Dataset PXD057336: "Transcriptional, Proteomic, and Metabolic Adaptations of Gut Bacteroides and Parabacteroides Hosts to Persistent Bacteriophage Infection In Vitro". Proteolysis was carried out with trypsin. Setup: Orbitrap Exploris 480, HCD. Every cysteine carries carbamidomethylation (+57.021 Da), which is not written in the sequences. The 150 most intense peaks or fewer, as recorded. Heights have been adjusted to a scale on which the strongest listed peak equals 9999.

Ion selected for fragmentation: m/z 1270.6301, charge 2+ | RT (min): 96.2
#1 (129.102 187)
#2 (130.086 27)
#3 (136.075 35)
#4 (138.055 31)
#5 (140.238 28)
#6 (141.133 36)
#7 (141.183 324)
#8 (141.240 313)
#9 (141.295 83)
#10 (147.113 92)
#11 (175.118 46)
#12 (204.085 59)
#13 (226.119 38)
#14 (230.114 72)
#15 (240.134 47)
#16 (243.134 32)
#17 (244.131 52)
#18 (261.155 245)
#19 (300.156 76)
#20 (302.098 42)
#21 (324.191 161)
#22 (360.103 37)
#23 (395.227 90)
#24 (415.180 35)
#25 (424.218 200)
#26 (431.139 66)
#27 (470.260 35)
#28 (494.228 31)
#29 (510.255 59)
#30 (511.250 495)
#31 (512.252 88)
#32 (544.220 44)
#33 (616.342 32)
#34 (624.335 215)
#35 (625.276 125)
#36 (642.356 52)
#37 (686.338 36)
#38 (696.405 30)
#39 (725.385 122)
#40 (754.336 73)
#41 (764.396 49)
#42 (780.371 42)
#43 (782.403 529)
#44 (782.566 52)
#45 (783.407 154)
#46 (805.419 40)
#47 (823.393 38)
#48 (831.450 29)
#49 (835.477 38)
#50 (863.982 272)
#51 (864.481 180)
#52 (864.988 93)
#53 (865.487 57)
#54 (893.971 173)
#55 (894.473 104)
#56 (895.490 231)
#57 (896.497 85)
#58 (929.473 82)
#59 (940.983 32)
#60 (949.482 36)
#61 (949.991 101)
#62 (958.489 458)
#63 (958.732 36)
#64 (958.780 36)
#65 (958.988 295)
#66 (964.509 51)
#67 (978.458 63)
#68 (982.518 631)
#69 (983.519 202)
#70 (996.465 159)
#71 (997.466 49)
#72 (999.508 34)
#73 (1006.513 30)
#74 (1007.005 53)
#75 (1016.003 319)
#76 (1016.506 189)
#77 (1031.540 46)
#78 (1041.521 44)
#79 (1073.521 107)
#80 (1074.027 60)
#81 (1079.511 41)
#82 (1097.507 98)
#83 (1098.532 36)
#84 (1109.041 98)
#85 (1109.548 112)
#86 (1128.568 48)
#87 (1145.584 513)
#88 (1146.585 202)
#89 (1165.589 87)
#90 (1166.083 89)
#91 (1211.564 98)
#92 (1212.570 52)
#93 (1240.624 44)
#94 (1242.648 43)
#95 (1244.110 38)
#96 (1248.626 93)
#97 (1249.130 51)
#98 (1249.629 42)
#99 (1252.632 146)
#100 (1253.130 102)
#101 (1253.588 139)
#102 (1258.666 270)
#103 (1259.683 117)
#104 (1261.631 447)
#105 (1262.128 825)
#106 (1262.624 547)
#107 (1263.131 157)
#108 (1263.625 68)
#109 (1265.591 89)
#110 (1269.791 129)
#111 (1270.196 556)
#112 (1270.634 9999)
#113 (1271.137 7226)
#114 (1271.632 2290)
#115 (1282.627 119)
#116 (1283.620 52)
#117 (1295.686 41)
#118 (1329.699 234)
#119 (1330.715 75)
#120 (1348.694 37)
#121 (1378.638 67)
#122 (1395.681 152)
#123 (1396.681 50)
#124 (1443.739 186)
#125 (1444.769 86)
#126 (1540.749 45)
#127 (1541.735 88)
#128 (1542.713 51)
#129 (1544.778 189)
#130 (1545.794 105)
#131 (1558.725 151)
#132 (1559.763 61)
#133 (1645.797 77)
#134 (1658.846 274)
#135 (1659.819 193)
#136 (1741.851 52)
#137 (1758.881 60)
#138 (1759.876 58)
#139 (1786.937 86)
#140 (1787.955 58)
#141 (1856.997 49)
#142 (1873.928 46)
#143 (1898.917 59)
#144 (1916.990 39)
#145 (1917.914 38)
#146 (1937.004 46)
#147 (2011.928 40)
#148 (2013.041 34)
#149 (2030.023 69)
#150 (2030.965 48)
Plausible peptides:
1. (-17.03)-QVLADDEKNTNALYSLGTLSYNK (99%)
Precursor mass error: +0.6 ppm
Bonds covered: 21 of 22
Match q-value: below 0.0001
Measured neutral mass: 2539.246 Da
Order not fixed by the main ion series: Q1-V2
Peak assignments: 1270.634 is parent++; 1271.137 is parent++ M+1; 1271.632 is parent++ M+2; 1262.128 is parent-NH3++; 982.518 is y9; 1262.624 is parent-NH3++ M+1; 782.403 is y7; 1145.584 is y10; 511.250 is y4; 958.489 is y17++; 1261.631 is parent-H2O++; 1016.003 is y18++; 958.988 is y17++ M+1; 1658.846 is y15; 1258.666 is y11; 261.155 is y2; 1329.699 is y12; 895.490 is y8; 624.335 is y5; 1146.585 is y10 M+1; 983.519 is y9 M+1; 424.218 is y3; 1544.778 is y14; 1016.506 is y18++ M+1; 129.102 is y1-H2O; 1443.739 is y13; 893.971 is y16++; 324.191 is b3; 996.465 is b9; 1263.131 is parent-NH3++ M+2; 783.407 is y7 M+1; 1395.681 is b13; 1558.725 is b14; 625.276 is b6; 725.385 is y6; 1109.548 is y20++ M+1; 1073.521 is y19++; 1545.794 is y14 M+1; 894.473 is y16++ M+1; 949.991 is y17-NH3++; 1109.041 is y20++; 1097.507 is b10; 1211.564 is b11; 147.113 is y1; 395.227 is b4; 1166.083 is y21++ M+1; 512.252 is y4 M+1; 1541.735 is b14-NH3; 1165.589 is y21++; 1786.937 is y16; 896.497 is y8 M+1; 1645.797 is b15; 300.156 is internal LAD; 754.336 is b7; 2030.023 is b19; 1263.625 is parent-NH3++ M+3; 1378.638 is b13-NH3; 431.139 is internal ADDE; 978.458 is b9-H2O; 1074.027 is y19++ M+1; 1758.881 is b16; 1898.917 is b18-H2O; 510.255 is b5; 1759.876 is b16 M+1; 1787.955 is y16 M+1; 1007.005 is b19-NH3++; 1741.851 is b16-NH3; 244.131 is y2-NH3; 1212.570 is b11 M+1; 964.509 is y9-H2O; 1396.681 is b13 M+1; 997.466 is b9 M+1; 764.396 is y7-H2O; 2030.965 is y18; 1128.568 is y10-NH3; 1540.749 is b14-H2O; 302.098 is internal ADD; 1079.511 is b10-H2O; 823.393 is b15++; 360.103 is internal DDE; 949.482 is y17-H2O++; 136.075 is immonium Y; 415.180 is internal LADD; 494.228 is y4-NH3; 1006.513 is b19-H2O++; 130.086 is y1-NH3